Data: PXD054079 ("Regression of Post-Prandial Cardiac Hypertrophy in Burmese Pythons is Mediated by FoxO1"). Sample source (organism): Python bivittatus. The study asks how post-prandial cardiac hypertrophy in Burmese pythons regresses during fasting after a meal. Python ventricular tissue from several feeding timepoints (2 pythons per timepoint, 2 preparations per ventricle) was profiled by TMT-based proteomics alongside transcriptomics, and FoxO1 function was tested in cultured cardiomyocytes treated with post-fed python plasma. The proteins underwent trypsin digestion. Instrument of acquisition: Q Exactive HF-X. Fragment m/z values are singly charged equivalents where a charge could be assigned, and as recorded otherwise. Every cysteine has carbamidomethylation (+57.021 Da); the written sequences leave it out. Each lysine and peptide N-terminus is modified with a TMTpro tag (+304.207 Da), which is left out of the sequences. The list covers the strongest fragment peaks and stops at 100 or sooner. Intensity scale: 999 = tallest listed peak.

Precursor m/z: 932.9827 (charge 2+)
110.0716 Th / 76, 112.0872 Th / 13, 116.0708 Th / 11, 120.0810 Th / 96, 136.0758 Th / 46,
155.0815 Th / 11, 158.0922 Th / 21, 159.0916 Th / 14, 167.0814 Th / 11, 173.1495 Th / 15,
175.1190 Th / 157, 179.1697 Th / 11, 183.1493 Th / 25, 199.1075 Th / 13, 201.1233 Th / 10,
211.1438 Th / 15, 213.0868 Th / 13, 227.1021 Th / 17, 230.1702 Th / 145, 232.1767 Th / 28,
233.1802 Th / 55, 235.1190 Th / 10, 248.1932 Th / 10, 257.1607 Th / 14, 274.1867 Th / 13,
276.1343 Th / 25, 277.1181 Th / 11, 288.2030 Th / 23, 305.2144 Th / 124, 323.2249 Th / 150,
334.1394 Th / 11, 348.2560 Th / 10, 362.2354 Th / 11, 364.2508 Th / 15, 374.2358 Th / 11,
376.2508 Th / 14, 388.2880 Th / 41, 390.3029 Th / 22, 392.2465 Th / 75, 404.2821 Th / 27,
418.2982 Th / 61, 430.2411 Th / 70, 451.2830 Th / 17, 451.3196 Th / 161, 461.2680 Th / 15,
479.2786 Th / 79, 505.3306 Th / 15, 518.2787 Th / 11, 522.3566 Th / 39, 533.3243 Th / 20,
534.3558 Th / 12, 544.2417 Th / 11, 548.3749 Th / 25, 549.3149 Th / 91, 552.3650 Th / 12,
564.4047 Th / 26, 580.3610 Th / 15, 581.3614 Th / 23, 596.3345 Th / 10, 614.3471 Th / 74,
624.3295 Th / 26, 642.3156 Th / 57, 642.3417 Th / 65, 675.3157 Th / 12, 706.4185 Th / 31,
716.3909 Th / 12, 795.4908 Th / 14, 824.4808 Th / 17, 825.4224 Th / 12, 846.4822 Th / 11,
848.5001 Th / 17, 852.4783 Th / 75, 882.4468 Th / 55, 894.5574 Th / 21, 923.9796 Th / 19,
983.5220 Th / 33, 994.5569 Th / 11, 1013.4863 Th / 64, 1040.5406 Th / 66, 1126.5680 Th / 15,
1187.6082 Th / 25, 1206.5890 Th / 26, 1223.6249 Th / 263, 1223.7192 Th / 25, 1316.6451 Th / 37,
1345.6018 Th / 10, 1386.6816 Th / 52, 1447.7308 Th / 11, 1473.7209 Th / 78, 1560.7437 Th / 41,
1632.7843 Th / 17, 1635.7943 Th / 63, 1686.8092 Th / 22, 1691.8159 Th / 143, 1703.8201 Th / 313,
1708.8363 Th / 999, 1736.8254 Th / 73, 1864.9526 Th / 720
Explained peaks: 1864.9526 precursor | 1223.6249 y10 | 175.1190 y1 | 305.2144 whole tag | 120.0810 immonium F | 549.3149 y4 | 479.2786 b2 | 1473.7209 y12 | 392.2465 b1 | 852.4783 b5 | 614.3471 a3 | 1040.5406 b7 | 642.3417 b3 | 1013.4863 y8 | 882.4468 y7 | 1386.6816 y11 | 136.0758 immonium Y | 1316.6451 b9 | 983.5220 b6 | 624.3295 b3-H2O | 1206.5890 y10-NH3 | 1187.6082 b8 | 158.0922 y1-NH3 | 923.9796 precursor-H2O^2 | 824.4808 a5 | 451.2830 a2 | 1126.5680 y9 | 364.2508 a1 | 461.2680 b2-H2O | 257.1607 y2-NH3 | 274.1867 y2 | 112.0872 immonium R-NH3 | 825.4224 y6 | 675.3157 internal PIMGFE | 334.1394 internal GFE
Best hit: SSYPIMGFEFQVR
Posterior probability: 99%
Mods: only the fixed ones | Matched intensity: 44% | Species: Python bivittatus | Observed mass: 1863.951 Da | Stretches of unproven order: F10-Q11